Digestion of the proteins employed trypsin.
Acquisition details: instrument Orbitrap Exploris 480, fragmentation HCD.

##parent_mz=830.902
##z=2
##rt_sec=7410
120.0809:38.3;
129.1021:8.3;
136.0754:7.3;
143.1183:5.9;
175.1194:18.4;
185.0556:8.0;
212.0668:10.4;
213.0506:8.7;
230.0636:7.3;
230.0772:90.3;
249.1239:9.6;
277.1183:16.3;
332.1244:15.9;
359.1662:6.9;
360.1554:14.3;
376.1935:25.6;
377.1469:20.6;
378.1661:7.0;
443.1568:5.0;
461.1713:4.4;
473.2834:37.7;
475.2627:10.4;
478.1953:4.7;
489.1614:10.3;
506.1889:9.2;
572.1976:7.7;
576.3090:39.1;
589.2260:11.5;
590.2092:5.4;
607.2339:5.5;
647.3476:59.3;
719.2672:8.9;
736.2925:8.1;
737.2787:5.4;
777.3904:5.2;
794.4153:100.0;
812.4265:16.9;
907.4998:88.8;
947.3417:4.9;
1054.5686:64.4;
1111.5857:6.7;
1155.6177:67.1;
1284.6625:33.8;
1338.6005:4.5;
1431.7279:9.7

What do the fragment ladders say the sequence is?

Precursor m/z 830.902, charge 2+, neutral mass 1659.789 Da.

Start at 19.018 (water plus a proton) and follow the y series from the C-terminus:
y1 175.1194: +156.1016 = R
y3 376.1935: +201.0741 = possibly N + S
y4 475.2627: +99.0692 = V
y5 576.3090: +101.0463 = T
y6 647.3476: +71.0386 = A
y7 794.4153: +147.0677 = F
y8 907.4998: +113.0845 = L/I
y9 1054.5686: +147.0688 = F
y10 1155.6177: +101.0491 = T
y11 1284.6625: +129.0448 = E
y12 1431.7279: +147.0654 = F
What remains between the final y ion and the whole peptide (MH+)? 229.07 = possibly D + N

b ions read from the N-terminal end; the starting point is a proton (1.007):
b2 230.0772: +229.0699 = possibly D + N
b3 377.1469: +147.0697 = F
b4 506.1889: +129.0420 = E
b5 607.2339: +101.0450 = T

These singly charged ions give only part of the sequence: <gap 229.0699>FETFLFATV<gap 201.0741>R. L stands for leucine or isoleucine, which have the same mass.

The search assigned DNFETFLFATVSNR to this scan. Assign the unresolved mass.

DN accounts for the 229.0699 gap (calc. 229.070).
SN accounts for the 201.0741 gap (calc. 201.075).
Its calculated mass is 1659.789 Da, and the precursor gives 1659.789.

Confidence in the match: 99%
Fragment ions: y7 = 794.4153; b2 = 230.0772; y8 = 907.4998; y10 = 1155.6177; y9 = 1054.5686; y6 = 647.3476; y5 = 576.3090; imm F = 120.0809; y11 = 1284.6625; y3 = 376.1935; b3 = 377.1469; y1 = 175.1194; internal FE = 277.1183; internal FET-H2O = 360.1554; b5-H2O = 589.2260; y4 = 475.2627; b2-H2O = 212.0668; b4-NH3 = 489.1614; y12 = 1431.7279; internal TF = 249.1239; b4 = 506.1889; b2-NH3 = 213.0506; b6-H2O = 736.2925; internal FET = 378.1661; y3-NH3 = 359.1662; b5 = 607.2339; b5-NH3 = 590.2092; b6-NH3 = 737.2787; y7-NH3 = 777.3904; a4 = 478.1953